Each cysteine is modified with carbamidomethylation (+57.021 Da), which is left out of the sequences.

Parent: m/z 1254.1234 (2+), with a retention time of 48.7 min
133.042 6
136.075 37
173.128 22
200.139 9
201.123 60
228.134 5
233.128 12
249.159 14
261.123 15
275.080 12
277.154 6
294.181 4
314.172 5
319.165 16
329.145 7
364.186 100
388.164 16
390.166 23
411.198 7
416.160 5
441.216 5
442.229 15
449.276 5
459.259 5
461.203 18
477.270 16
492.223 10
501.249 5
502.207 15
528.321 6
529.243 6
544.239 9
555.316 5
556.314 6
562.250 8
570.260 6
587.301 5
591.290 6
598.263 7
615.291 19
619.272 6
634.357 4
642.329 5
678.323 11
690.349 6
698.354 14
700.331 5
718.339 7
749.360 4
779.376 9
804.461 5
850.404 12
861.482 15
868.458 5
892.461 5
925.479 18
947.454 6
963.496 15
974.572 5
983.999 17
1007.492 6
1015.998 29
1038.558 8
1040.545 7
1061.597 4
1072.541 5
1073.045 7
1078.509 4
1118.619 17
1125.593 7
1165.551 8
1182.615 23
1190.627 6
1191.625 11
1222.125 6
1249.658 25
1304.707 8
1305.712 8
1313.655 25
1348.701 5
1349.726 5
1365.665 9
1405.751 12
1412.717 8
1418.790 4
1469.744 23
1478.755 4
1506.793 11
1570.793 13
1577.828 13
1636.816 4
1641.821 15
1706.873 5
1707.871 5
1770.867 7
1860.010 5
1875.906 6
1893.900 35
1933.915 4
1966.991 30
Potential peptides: {"TVYLPYEATGVMGSIGGIKEM(+15.99)FK": "90%"}
Mods: oxidation on M21
Chemical formula: C114H179N25O34S2
Calculated monoisotopic mass: 2506.2488 Da
Mass error: -6.6 ppm
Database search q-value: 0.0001
Neutral mass: 2506.232 Da
Order taken from the database: T1-V2, P5-Y6, G17-I18, F22-K23
Peaks accounted for: 294.181 = y2+, 441.216 = y3+, 570.260 = y4+, 698.354 = y5+, 868.458 = y7+, 925.479 = y8+, 1038.558 = y9+, 1125.593 = y10+, 1182.615 = y11+, 1313.655 = y12+, 1412.717 = y13+, 1469.744 = y14+, 1570.793 = y15+, 1641.821 = y16+, 1770.867 = y17+, 1015.998 = y19++, 1072.541 = y20++, 201.123 = b2+, 364.186 = b3+, 477.270 = b4+, 277.154 = y2-NH3+, 634.357 = y5-CH4SO+, 804.461 = y7-CH4SO+, 861.482 = y8-CH4SO+, 1061.597 = y10-CH4SO+, 1118.619 = y11-CH4SO+, 1249.658 = y12-CH4SO+, 1405.751 = y14-CH4SO+, 1506.793 = y15-CH4SO+, 1577.828 = y16-CH4SO+, 1706.873 = y17-CH4SO+, 1966.991 = y19-CH4SO+, 983.999 = y19-CH4SO++, 1007.492 = y19-NH3++, 1040.545 = y20-CH4SO++, 459.259 = b4-H2O+, 556.314 = b5-H2O+, 173.128 = a2+, 449.276 = a4+, 1222.125 = precursor-CH4SO++, 233.128 = int. PY-CO, 261.123 = int. PY, 390.166 = int. PYE, 461.203 = int. PYEA, 562.250 = int. PYEAT, 619.272 = int. PYEATG, 136.075 = Y immonium, 1073.045 = y20++ 13C, 1707.871 = y17-CH4SO+ 13C
Likely co-fragmented peptide: NLCNIPCSALLSSDITASVNCAK, charge 2, m/z 1254.60; its peaks: 228.134 = b2+, 388.164 = b3+, 492.223 = y4+, 502.207 = b4+, 591.290 = y5+, 615.291 = b5+, 678.323 = y6+, 749.360 = y7+, 850.404 = y8+, 963.496 = y9+, 1165.551 = y11+, 1365.665 = y13+, 1478.755 = y14+, 1636.816 = y16+, 1893.900 = y18+

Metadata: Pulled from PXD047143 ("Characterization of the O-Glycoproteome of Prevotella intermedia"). The biological material was derived from Prevotella intermedia ATCC 25611 = DSM 20706. Recorded for this sample: strain: ATCC 25611. Proteins were cut into peptides with trypsin. Tandem mass spectra were obtained on Orbitrap Fusion Lumos.